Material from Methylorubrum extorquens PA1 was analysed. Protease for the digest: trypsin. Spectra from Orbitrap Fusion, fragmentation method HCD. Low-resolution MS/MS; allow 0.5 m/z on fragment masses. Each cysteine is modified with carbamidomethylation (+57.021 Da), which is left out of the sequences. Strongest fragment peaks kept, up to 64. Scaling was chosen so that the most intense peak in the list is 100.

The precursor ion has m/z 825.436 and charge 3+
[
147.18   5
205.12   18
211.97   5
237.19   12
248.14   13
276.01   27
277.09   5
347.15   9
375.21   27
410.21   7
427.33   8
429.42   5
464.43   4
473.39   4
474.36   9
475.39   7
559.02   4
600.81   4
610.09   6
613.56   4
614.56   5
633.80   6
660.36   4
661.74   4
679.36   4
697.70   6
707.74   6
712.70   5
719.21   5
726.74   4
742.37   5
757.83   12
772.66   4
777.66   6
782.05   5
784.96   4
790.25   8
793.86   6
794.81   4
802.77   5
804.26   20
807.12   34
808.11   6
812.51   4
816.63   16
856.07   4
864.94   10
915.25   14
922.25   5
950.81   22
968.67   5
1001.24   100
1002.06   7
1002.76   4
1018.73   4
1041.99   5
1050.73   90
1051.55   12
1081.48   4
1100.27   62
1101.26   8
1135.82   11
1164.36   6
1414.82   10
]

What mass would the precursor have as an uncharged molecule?
Neutral mass = 3 × (m/z − 1.00728) = 2473.286 Da.

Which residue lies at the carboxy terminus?
Lysine [K].

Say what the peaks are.
y1 = 147.18; b2 = 205.12; a3 = 248.14; b3 = 276.01; a4 = 347.15; b4 = 375.21; b5 = 474.36; y13^2 = 679.36; y15^2 = 807.12; y16^2 = 864.94; y17^2 = 915.25; y18^2 = 950.81; y19^2 = 1001.24; y20^2 = 1050.73; y21^2 = 1100.27; y22^2 = 1135.82; y23^2 = 1164.36

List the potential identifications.
M[Oxidation]GAVVTATDVRPATKEQVESLGAK
Conf.: high